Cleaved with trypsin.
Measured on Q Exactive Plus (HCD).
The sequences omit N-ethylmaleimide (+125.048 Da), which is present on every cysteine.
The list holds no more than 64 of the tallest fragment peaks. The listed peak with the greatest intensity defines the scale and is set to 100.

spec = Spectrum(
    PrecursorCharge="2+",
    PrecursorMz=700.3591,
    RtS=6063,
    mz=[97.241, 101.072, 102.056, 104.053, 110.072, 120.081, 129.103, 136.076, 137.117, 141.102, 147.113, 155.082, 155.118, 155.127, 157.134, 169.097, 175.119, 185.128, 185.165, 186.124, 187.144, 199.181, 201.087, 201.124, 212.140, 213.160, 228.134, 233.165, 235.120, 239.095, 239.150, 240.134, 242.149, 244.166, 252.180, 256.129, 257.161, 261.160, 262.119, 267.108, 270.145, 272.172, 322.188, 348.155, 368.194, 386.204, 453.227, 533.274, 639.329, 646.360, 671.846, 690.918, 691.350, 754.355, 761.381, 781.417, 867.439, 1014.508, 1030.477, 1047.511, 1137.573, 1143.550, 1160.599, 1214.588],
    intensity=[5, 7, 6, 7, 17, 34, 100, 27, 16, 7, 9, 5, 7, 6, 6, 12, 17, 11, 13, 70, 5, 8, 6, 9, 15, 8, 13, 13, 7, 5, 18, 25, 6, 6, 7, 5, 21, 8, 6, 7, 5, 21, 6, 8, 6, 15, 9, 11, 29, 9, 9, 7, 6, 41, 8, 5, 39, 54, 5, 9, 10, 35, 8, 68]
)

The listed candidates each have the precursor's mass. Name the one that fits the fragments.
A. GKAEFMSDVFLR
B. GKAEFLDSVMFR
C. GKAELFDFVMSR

B, which is GKAEFLDSVMFR.

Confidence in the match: confident, 99%
Ions assigned: 175.119: y1, 322.188: y2, 453.227: y3, 639.329: y5, 754.355: y6, 867.439: y7, 1014.508: y8, 1143.550: y9, 1214.588: y10, 671.846: y11 2+, 186.124: b2, 257.161: b3, 386.204: b4, 533.274: b5, 646.360: b6, 761.381: b7, 169.097: b2-NH3, 239.150: b3-H2O, 240.134: b3-NH3, 368.194: b4-H2O, 691.350: parent-H2O 2+, 201.087: int AE, 233.165: int FL-CO, 261.160: int FL, 348.155: int AEF, 102.056: imm E, 104.053: imm M, 120.081: imm F